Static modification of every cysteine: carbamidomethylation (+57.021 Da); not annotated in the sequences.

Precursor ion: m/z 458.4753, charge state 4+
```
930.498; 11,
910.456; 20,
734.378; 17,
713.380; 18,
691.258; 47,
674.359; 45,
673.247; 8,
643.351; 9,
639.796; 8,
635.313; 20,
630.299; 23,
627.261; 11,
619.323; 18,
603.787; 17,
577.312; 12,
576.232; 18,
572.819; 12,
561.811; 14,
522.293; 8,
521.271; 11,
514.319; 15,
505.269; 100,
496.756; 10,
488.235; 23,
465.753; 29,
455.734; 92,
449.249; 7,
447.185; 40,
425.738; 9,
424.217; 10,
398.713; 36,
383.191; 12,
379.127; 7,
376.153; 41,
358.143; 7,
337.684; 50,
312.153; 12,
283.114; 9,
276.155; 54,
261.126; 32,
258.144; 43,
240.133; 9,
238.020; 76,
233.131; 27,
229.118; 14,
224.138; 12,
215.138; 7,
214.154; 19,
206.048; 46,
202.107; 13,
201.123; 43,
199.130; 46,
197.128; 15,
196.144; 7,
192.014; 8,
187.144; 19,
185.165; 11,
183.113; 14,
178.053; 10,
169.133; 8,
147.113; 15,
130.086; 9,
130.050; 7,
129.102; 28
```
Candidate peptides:
1. M(+15.99)LDAEDIVNTPKPDEK (99%)
PTMs: oxidation on M1 | Molecular formula: C77H127N19O30S | Share of listed intensity explained: 55% | Backbone bonds with an ion: 9 of 15 | Protein match: Alpha-actinin-3 (Actn3, O88990) | Residues: 234-249 | Species: Mus musculus | Neutral mass: 1829.872 Da | Order taken from the database: M1-L2, I7-T10, P11-K12, P13-D14
Fragment ions: y9-H2O++ 505.269, y8-H2O++ 455.734, y2 276.155, b6 691.258, y2-H2O 258.144, internal LD-CO 201.123, b3 376.153, b4 447.185, y7-H2O++ 398.713, b2 261.126, y1-H2O 129.102, a2 233.131, y4 488.235, y8-H2O 910.456, b5 576.232, y11-H2O++ 619.323, y6 713.380, y1 147.113, b2-CH4SO 197.128, y10-H2O++ 561.811, internal LD 229.118, b4-CH4SO 383.191, b3-CH4SO 312.153, b6-CH4SO 627.261, y1-NH3 130.086, b6-H2O 673.247, b3-H2O 358.143

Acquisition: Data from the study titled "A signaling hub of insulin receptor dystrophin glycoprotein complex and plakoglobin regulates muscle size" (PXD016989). The sample originates from Mus musculus. Experimental condition: extract: anion exchange (Resource Q) protein complex fraction, SDS-PAGE lane in-gel digest. Digestion enzyme: trypsin. Tandem mass spectra were obtained on Q Exactive by means of HCD fragmentation.